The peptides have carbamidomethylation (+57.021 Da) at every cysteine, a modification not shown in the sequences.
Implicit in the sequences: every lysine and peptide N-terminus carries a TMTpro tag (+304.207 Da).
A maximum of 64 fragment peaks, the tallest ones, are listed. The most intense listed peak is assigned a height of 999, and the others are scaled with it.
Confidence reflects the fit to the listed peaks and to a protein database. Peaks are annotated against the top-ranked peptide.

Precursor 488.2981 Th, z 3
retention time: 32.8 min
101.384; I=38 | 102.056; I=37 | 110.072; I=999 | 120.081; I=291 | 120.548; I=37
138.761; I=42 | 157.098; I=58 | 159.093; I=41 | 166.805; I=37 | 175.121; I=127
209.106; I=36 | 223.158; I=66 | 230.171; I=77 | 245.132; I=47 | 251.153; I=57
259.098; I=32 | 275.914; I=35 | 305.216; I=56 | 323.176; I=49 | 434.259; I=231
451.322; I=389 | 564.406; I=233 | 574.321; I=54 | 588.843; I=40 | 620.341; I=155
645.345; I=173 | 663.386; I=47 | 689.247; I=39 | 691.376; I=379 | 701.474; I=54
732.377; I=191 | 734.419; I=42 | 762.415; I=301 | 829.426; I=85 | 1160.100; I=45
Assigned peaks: 451.322 (y1 +K); 564.406 (y2 +L); 701.474 (y3 +H); 434.259 (b1 +E); 620.341 (b2 +W); 691.376 (b3 +A); 762.415 (b4 +A); 663.386 (a3); 734.419 (a4); 209.106 (internal-AH); 223.158 (internal-HL-CO); 251.153 (internal-HL); 102.056 (imm E); 110.072 (imm H); 159.093 (imm W); 305.216 (whole tag)
Leading candidate: EWAAHLK 0.99
Molecular formula: C56[13C]14H109N13[15N]4O16; Theoretical neutral mass: 1461.8589 Da; Matched intensity: 68%; Backbone bonds with an ion: 6 of 6; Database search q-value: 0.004; Protein match: tRNA dimethylallyltransferase (Trit1, Q80UN9); Residues: 409-415; Protein's organism: Mus musculus; Precursor neutral mass: 1461.872 Da; Order taken from the database: none

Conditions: Taxon: Mus musculus. The sample: material: medial prefrontal cortex. Digest: trypsin. Data were collected on Orbitrap Fusion Lumos.